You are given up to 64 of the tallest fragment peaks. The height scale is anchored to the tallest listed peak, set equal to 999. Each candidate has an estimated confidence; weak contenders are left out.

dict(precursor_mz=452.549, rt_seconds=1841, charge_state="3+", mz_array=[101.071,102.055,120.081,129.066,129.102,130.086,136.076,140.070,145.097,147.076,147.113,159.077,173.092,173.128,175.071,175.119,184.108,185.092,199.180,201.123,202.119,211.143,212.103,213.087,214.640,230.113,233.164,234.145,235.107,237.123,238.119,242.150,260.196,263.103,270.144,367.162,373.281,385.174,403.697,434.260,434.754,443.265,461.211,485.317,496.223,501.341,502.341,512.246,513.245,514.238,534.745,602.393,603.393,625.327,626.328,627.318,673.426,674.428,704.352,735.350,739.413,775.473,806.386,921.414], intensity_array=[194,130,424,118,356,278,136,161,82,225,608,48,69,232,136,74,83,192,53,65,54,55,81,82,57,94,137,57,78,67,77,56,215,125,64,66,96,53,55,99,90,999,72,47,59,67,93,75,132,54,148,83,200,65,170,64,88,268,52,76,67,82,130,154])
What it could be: {"SSIFDADEEKSK": "secure"}
PTMs: none
Explained intensity: 34%
Bonds covered: 7 of 11
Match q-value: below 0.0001
Neutral mass: 1354.625 Da
Stretches of unproven order: D7-K10
Assigned peaks: 102.055 [immonium E] | 120.081 [immonium F] | 129.102 [y1-H2O] | 130.086 [y1-NH3] | 147.076 [a2] | 147.113 [y1] | 175.071 [b2] | 234.145 [y2] | 270.144 [b3-H2O] | 403.697 [y7^2] | 461.211 [y8^2] | 534.745 [y9^2] | 735.350 [y6] | 806.386 [y7] | 921.414 [y8]

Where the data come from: Organism: Homo sapiens. Sample conditions: strain: HEK293; material: cell lysate; extract: GFP-Trap affinity pull-down. The digest was prepared with trypsin. Spectra from Q Exactive HF-X, fragmentation method HCD.